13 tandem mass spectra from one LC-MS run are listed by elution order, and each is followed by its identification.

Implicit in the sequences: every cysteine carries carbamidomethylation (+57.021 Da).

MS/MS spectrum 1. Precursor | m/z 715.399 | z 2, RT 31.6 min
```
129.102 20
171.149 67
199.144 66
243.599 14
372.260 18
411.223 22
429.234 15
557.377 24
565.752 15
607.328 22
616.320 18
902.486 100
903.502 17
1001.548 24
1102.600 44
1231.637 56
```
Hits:
1) VVETVTEDGKPKK 99%
Calculated mass: 1428.7824 Da | Explained intensity: 91% | Protein's organism: Drosophila melanogaster | Residues the ladder does not order: T6-D8, G9-K10, P11-K13
Identified fragments: y1-H2O at 129.102, a2 at 171.149, b2 at 199.144, y3 at 372.260, b4-H2O at 411.223, b4 at 429.234, y5 at 557.377, y11-H2O++ at 607.328, y11++ at 616.320, y8 at 902.486, y9 at 1001.548, y10 at 1102.600, y11 at 1231.637

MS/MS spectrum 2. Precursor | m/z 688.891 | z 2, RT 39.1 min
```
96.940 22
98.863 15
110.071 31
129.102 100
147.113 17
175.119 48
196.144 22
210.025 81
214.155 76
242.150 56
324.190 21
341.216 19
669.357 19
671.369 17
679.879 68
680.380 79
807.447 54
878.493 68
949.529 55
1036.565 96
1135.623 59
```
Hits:
1) QLVSAATGTTATKK 99%
Calculated mass: 1375.7671 Da | Explained intensity: 77% | Protein's organism: Drosophila melanogaster | Residues the ladder does not order: Q1-L2, G8-K13
Identified fragments: y1-H2O at 129.102, y1 at 147.113, a2 at 214.155, b2 at 242.150, b3-NH3 at 324.190, b3 at 341.216, b7 at 671.369, precursor-H2O++ at 679.879, precursor-NH3++ at 680.380, y8 at 807.447, y9 at 878.493, y10 at 949.529, y11 at 1036.565, y12 at 1135.623

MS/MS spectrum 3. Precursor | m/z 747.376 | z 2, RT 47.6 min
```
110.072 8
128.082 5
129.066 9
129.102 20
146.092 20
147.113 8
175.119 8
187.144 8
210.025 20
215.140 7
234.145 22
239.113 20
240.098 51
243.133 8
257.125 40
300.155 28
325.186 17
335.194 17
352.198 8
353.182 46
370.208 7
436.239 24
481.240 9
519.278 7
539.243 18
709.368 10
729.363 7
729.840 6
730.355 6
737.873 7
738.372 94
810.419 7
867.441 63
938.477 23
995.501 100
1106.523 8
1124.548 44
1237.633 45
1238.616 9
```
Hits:
1) QQLEGAGTSSVTTSK 99%
Calculated mass: 1492.7369 Da | Explained intensity: 85% | Protein's organism: Drosophila melanogaster | Residues the ladder does not order: S9-V11
Identified fragments: internal-GA at 129.066, y1-H2O at 129.102, y1 at 147.113, internal-LE-CO at 215.140, y2 at 234.145, b2-H2O at 239.113, b2-NH3 at 240.098, internal-LE at 243.133, b2 at 257.125, internal-LEG at 300.155, y3 at 335.194, b3-H2O at 352.198, b3-NH3 at 353.182, b3 at 370.208, y4 at 436.239, b4-H2O at 481.240, b5-NH3 at 539.243, y7 at 709.368, precursor-H2O++ at 738.372, y8 at 810.419, y9 at 867.441, y10 at 938.477, y11 at 995.501, y12-H2O at 1106.523, y12 at 1124.548, y13 at 1237.633

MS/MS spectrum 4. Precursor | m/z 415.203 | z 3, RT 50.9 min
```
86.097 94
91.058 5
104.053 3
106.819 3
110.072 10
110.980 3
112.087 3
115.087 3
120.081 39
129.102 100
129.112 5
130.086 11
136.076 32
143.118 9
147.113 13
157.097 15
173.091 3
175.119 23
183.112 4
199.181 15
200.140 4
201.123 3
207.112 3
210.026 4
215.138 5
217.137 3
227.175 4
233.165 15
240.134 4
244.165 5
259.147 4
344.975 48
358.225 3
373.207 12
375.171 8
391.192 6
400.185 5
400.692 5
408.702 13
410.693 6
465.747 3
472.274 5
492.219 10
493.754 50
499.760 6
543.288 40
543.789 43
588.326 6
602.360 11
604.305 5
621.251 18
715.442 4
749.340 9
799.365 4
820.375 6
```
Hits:
1) FIYAKDDTDR 99%
Calculated mass: 1242.5881 Da | Explained intensity: 35% | Protein's organism: Drosophila melanogaster | Residues the ladder does not order: F1-I2, T8-D9
Identified fragments: imm. L/I at 86.097, imm. R-NH3 at 112.087, imm. F at 120.081, imm. R at 129.112, imm. Y at 136.076, y1 at 175.119, a2 at 233.165, y6++ at 375.171, y3 at 391.192, y7++ at 410.693, y8++ at 492.219, y5 at 621.251, y6 at 749.340, y7 at 820.375

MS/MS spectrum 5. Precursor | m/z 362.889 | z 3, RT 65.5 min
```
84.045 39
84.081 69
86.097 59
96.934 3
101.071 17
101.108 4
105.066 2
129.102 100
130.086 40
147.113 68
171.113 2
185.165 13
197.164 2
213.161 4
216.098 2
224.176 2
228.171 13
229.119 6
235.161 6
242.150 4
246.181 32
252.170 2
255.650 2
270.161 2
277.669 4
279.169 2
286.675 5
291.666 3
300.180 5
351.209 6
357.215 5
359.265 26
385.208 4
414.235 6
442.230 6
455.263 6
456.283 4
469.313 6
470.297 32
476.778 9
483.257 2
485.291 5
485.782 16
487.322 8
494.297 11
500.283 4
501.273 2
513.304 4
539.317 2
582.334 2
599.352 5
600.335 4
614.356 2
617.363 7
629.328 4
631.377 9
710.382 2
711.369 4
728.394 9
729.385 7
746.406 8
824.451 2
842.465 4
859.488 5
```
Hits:
1) VKLDGSQLVK 99%
Calculated mass: 1085.6445 Da | Explained intensity: 87% | Residues the ladder does not order: none
Identified fragments: imm. Q-NH3 at 84.045, imm. K-NH3 at 84.081, imm. L/I at 86.097, imm. Q at 101.071, imm. K at 101.108, y1-H2O at 129.102, y1-NH3 at 130.086, y1 at 147.113, internal-LV-CO at 185.165, internal-LV at 213.161, internal-SQ at 216.098, b2 at 228.171, internal-LD at 229.119, internal-QL at 242.150, y2 at 246.181, y5-NH3++ at 279.169, b6-H2O++ at 291.666, precursor-NH3+++ at 357.215, y3 at 359.265, internal-KLDG at 414.235, b4 at 456.283, y4-H2O at 469.313, y4-NH3 at 470.297, y9-H2O++ at 485.291, y9-NH3++ at 485.782, y4 at 487.322, y9++ at 494.297, b5 at 513.304, b6 at 600.335, y6-NH3 at 614.356, y6 at 631.377, b7-H2O at 710.382, b7-NH3 at 711.369, b7 at 728.394, y7-NH3 at 729.385, y7 at 746.406, b8-NH3 at 824.451, y8-NH3 at 842.465, y8 at 859.488

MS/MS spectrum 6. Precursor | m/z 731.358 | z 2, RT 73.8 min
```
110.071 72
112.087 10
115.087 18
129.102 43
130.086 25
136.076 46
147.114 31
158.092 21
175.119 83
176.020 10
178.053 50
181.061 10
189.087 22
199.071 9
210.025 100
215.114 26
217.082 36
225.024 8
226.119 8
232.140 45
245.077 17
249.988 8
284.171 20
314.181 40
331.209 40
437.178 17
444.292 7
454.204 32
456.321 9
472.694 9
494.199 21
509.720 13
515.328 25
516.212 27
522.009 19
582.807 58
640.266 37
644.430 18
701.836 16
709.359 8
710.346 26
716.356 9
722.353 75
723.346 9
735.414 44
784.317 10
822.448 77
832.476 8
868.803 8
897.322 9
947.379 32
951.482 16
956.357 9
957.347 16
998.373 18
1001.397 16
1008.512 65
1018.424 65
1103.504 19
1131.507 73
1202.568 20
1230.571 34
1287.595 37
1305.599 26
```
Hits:
1) [Gln->pyro-Glu]-QGERGESGYAIVGR 99%
Calculated mass: 1460.7008 Da | Explained intensity: 63% | Protein's organism: Drosophila melanogaster | Residues the ladder does not order: Q1-E3
Identified fragments: imm. R-NH3 at 112.087, imm. Y at 136.076, y1-NH3 at 158.092, y1 at 175.119, internal-ES-CO at 189.087, internal-ES-H2O at 199.071, y2-NH3 at 215.114, internal-ES at 217.082, y2 at 232.140, y3-NH3 at 314.181, y3 at 331.209, b4-NH3 at 437.178, y4 at 444.292, b4 at 454.204, b5-NH3 at 494.199, b10++ at 509.720, y5 at 515.328, y11++ at 582.807, b6 at 640.266, precursor-H2O++ at 722.353, y7 at 735.414, b8 at 784.317, y8 at 822.448, b9 at 947.379, y9 at 951.482, b10-NH3 at 1001.397, y10 at 1008.512, b10 at 1018.424, a11 at 1103.504, b11 at 1131.507, b12 at 1230.571, b13 at 1287.595

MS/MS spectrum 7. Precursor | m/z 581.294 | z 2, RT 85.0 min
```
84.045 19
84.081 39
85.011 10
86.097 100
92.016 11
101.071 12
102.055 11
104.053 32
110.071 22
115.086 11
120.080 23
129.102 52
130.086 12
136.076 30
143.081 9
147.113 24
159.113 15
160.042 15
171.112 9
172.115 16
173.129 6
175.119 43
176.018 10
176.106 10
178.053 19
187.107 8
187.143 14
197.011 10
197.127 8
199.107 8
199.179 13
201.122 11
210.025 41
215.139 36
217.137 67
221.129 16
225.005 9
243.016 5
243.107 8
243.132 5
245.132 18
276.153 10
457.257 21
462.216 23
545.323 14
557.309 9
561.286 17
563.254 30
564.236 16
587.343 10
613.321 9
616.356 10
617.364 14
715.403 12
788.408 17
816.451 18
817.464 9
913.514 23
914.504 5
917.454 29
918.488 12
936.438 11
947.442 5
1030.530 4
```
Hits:
1) MLENLVGEEK 99%
Calculated mass: 1160.5747 Da | Explained intensity: 41% | Residues the ladder does not order: N4-L5, G7-E8
Identified fragments: imm. E-H2O at 84.045, imm. K-NH3 at 84.081, imm. L/I at 86.097, imm. E at 102.055, imm. M at 104.053, y1-H2O at 129.102, y1-NH3 at 130.086, y1 at 147.113, a2 at 217.137, b2 at 245.132, y2 at 276.153, y4 at 462.216, y5 at 561.286, y7 at 788.408, y8 at 917.454, y9 at 1030.530

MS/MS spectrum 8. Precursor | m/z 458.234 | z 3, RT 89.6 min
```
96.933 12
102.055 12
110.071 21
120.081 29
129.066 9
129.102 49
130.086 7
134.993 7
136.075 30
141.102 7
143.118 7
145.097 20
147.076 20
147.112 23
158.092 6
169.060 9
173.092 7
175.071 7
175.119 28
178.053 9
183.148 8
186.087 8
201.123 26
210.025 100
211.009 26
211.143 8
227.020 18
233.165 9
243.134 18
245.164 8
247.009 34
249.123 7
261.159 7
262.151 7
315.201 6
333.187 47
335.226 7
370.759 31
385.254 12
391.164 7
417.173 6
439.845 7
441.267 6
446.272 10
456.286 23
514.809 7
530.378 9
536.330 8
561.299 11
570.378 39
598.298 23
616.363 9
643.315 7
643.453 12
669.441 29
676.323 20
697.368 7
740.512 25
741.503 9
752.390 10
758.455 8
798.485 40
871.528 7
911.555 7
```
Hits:
1) KPGEWVDDIASR 99%
Calculated mass: 1371.6783 Da | Explained intensity: 16% | Protein's organism: Drosophila melanogaster | Residues the ladder does not order: K1-W5
Identified fragments: imm. E at 102.055, y1-NH3 at 158.092, y1 at 175.119, y2 at 262.151, y3 at 333.187, y4 at 446.272, y5 at 561.299, b5 at 598.298, y6 at 676.323, b6 at 697.368

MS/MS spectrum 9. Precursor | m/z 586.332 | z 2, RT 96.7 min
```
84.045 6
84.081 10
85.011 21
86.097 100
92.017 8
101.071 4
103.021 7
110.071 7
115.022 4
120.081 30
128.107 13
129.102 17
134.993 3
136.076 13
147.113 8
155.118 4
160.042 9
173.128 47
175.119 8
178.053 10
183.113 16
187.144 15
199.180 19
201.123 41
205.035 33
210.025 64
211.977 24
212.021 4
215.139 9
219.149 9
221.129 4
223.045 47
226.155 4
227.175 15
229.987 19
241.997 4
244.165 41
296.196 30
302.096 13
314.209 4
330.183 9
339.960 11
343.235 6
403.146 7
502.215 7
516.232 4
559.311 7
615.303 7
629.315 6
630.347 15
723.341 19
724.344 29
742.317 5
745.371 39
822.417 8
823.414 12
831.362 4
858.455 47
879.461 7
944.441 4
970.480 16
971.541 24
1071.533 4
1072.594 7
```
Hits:
1) VTILDATDVPK 99%
Calculated mass: 1170.6496 Da | Explained intensity: 50% | Protein's organism: Drosophila melanogaster | Residues the ladder does not order: T7-D8
Identified fragments: imm. K-NH3 at 84.081, imm. L/I at 86.097, y1-H2O at 129.102, y1 at 147.113, a2 at 173.128, b2-H2O at 183.113, internal-TI-CO at 187.144, internal-IL-CO at 199.180, b2 at 201.123, internal-TI at 215.139, y2-H2O at 226.155, internal-IL at 227.175, y2 at 244.165, b3-H2O at 296.196, b3 at 314.209, y3 at 343.235, internal-DATD at 403.146, y5 at 559.311, y6 at 630.347, y7 at 745.371, y8 at 858.455, y9 at 971.541, y10 at 1072.594

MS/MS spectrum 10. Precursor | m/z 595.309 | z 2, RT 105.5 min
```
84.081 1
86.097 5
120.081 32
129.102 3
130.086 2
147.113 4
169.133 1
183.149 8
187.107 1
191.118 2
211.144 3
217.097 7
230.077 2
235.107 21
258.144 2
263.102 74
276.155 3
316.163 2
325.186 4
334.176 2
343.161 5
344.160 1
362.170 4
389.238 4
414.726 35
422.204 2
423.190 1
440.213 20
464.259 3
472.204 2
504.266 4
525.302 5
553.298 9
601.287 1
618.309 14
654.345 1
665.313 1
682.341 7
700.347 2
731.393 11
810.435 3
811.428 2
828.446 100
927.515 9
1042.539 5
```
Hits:
1) FDVPINDIEK 99%
Calculated mass: 1188.6027 Da | Explained intensity: 93% | Protein's organism: Drosophila melanogaster | Residues the ladder does not order: none
Identified fragments: imm. K-NH3 at 84.081, imm. L/I at 86.097, imm. F at 120.081, y1-H2O at 129.102, y1-NH3 at 130.086, y1 at 147.113, internal-PI-CO at 183.149, internal-PI at 211.144, internal-ND at 230.077, a2 at 235.107, y2-H2O at 258.144, b2 at 263.102, y2 at 276.155, internal-PIN at 325.186, a3 at 334.176, internal-IND at 343.161, b3-H2O at 344.160, b3 at 362.170, y3 at 389.238, y7++ at 414.726, internal-PIND at 440.213, y8++ at 464.259, internal-NDIE at 472.204, y4 at 504.266, internal-PINDI at 553.298, y5-NH3 at 601.287, y5 at 618.309, internal-PINDIE at 682.341, y6 at 731.393, y7-H2O at 810.435, y7 at 828.446, y8 at 927.515, y9 at 1042.539

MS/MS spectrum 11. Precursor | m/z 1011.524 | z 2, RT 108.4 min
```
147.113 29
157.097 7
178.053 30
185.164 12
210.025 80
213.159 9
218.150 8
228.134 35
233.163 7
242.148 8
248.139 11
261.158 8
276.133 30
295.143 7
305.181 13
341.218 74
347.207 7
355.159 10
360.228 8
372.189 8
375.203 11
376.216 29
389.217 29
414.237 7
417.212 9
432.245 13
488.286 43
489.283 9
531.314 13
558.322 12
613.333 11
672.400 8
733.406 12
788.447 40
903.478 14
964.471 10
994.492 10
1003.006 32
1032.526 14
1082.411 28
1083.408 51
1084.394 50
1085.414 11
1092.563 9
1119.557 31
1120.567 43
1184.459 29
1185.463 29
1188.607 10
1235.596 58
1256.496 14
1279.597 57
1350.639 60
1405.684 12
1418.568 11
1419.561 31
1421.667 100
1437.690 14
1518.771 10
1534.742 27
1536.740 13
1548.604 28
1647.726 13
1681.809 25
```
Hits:
1) VLQFIAACSGNQTTVEGVK 99%
Calculated mass: 2021.0252 Da | Explained intensity: 44% | Residues the ladder does not order: V1-L2, G10-Q12, E16-V18
Identified fragments: y1 at 147.113, a2 at 185.164, b2 at 213.159, b3 at 341.218, internal-LQF at 389.217, y4-H2O at 414.237, y4 at 432.245, b4 at 488.286, y5 at 531.314, b6 at 672.400, y7 at 733.406, b8 at 903.478, precursor-NH3++ at 1003.006, y10 at 1032.526, y11 at 1119.557, y11 isotope at 1120.567, y12 at 1279.597, y13 at 1350.639, y14 at 1421.667, y15 at 1534.742, y16 at 1681.809

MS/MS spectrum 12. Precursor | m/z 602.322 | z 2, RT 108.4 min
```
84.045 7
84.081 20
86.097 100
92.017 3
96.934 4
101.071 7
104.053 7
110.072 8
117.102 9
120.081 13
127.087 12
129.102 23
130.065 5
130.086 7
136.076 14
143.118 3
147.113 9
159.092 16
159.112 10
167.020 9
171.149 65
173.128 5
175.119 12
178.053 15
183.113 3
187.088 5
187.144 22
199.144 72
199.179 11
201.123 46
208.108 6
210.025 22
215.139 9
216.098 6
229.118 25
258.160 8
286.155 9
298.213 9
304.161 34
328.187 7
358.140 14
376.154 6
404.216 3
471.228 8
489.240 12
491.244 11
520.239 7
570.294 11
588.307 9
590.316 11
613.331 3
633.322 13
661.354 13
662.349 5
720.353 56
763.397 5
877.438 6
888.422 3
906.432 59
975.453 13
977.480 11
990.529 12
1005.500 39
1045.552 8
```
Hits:
1) VVVWSLTDER 99%
Calculated mass: 1202.6295 Da | Explained intensity: 58% | Protein's organism: Drosophila melanogaster | Residues the ladder does not order: T7-D8
Identified fragments: imm. E-H2O at 84.045, imm. L/I at 86.097, imm. W at 159.092, a2 at 171.149, internal-SL-CO at 173.128, y1 at 175.119, internal-SL-H2O at 183.113, internal-LT-CO at 187.144, b2 at 199.144, internal-SL at 201.123, internal-LT at 215.139, y2-H2O at 286.155, b3 at 298.213, y2 at 304.161, y4 at 520.239, y5 at 633.322, y6 at 720.353, y7-H2O at 888.422, y7 at 906.432, y8 at 1005.500

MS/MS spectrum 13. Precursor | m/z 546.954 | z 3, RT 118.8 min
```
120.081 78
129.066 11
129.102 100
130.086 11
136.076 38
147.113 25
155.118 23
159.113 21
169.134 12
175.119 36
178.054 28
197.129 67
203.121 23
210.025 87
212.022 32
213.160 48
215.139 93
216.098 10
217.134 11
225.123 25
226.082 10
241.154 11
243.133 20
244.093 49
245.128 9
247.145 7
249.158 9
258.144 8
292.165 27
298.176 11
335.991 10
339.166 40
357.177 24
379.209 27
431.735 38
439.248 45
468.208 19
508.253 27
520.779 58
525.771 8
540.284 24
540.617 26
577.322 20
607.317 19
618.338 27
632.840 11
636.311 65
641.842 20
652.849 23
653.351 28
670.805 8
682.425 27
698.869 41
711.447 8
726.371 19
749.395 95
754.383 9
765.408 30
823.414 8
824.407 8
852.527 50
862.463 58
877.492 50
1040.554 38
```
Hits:
1) ELNEIYKIQEGFR 99%
Calculated mass: 1637.8413 Da | Explained intensity: 50% | Residues the ladder does not order: E1-L2, G11-F12
Identified fragments: imm. F at 120.081, imm. Y at 136.076, y1 at 175.119, a2 at 215.139, internal-NE-CO at 216.098, b2-H2O at 225.123, internal-NE-H2O at 226.082, b2 at 243.133, internal-NE at 244.093, internal-YK at 292.165, b3-H2O at 339.166, b3 at 357.177, y3 at 379.209, y7++ at 439.248, b4-H2O at 468.208, y4 at 508.253, y8++ at 520.779, y9++ at 577.322, y10-H2O++ at 632.840, y5 at 636.311, y10++ at 641.842, y11++ at 698.869, y6 at 749.395, y7 at 877.492, y8 at 1040.554

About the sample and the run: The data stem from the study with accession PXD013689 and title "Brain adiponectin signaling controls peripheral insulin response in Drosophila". This sample is of Drosophila melanogaster origin. Conditions of this sample: material: whole larvae lysate; extract: anti-Myc immunoprecipitation. Digestion: trypsin. Acquired on Q Exactive.